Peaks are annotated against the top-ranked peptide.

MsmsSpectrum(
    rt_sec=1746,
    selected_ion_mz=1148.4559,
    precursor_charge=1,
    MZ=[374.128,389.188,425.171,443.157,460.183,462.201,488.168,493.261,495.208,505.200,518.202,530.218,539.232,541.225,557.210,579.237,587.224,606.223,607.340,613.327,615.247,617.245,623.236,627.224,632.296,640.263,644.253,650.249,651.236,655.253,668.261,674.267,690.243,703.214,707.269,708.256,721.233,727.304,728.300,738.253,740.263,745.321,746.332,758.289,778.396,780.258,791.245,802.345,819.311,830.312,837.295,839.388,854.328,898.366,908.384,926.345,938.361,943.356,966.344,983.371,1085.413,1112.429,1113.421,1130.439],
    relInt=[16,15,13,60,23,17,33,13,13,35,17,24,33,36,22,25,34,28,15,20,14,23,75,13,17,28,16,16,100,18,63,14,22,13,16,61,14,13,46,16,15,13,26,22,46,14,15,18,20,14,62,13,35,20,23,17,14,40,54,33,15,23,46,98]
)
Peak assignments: [(644.25, "y5"), (758.29, "y6"), (505.20, "b4"), (668.26, "b5"), (854.33, "b7"), (983.37, "b8"), (488.17, "b4-NH3"), (650.25, "b5-H2O"), (651.24, "b5-NH3"), (707.27, "b6-H2O"), (708.26, "b6-NH3"), (837.30, "b7-NH3"), (966.34, "b8-NH3"), (640.26, "a5"), (1130.44, "parent-H2O")]
Proposed peptide: QFDNYGEEF
Estimated confidence: 99%
Not ruled out: none
PTMs: none | Formula: C52H65N11O19 | Monoisotopic mass: 1147.4458 Da | Matched intensity: 38% | Bond coverage: 5 of 8 | Source protein: ATP-dependent RNA helicase DDX1 (DDX1, Q92499) | Protein's organism: Homo sapiens | Observed mass: 1147.449 Da

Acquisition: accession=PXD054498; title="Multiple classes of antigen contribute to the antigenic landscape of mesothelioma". Organism: Homo sapiens. Experimental condition: material: pleural effusion cells; clinical group: epithelioid malignant pleural mesothelioma; extract: HLA class I peptides (W6/32 immunoprecipitation). The peptides went into the measurement without being digested by a protease. Mass spectrometer used: Bruker Daltonics timsTOF series.